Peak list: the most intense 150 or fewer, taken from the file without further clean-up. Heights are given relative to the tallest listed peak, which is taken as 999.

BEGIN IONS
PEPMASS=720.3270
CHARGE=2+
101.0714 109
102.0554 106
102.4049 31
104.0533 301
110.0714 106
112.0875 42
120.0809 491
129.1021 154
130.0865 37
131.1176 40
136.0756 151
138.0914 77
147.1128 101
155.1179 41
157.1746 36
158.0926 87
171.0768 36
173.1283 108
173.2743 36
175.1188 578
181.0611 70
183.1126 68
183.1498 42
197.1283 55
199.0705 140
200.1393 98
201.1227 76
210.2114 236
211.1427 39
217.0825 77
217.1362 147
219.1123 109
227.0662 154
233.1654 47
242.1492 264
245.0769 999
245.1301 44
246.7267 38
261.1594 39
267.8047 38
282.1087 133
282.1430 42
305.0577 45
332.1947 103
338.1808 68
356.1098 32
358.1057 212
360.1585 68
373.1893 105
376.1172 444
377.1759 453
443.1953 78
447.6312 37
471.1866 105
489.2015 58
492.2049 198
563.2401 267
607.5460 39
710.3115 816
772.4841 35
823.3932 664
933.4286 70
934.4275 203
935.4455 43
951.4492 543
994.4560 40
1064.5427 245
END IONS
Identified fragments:
- 175.1188: y(1)
- 377.1759: y(3)
- 492.2049: y(4)
- 563.2401: y(5)
- 710.3115: y(6)
- 823.3932: y(7)
- 951.4492: y(8)
- 1064.5427: y(9)
- 245.0769: b(2)
- 376.1172: b(3)
- 489.2015: b(4)
- 158.0926: y(1)-NH3
- 934.4275: y(8)-NH3
- 227.0662: b(2)-H2O
- 358.1057: b(3)-H2O
- 471.1866: b(4)-H2O
- 102.0554: a(1)
- 217.0825: a(2)
- 217.1362: internal ML-CO
- 219.1123: internal FA
- 233.1654: internal LF-CO
- 242.1492: internal LQ
- 245.1301: internal ML
- 261.1594: internal LF
- 332.1947: internal LFA
- 360.1585: internal DML
- 373.1893: internal MLQ
- 101.0714: imm Q
- 104.0533: imm M
- 112.0875: imm R-NH3
- 120.0809: imm F
Sequence: EDMLQLFADSDR (very high)
PTMs: none
Chemical formula: C60H94N16O23S
Explained intensity: 76%
Backbone bonds with an ion: 9 of 11
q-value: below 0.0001
From protein: Zinc-specific metallo-regulatory protein (zur, P54479)
Protein's organism: Bacillus subtilis
Observed mass: 1438.639 Da
Order not fixed by the main ion series: E1-D2, S10-D11

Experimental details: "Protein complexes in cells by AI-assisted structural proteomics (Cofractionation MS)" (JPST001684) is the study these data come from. Sample species: Bacillus subtilis subsp. subtilis str. 168. Protease used: trypsin. The measurements were made on Q Exactive.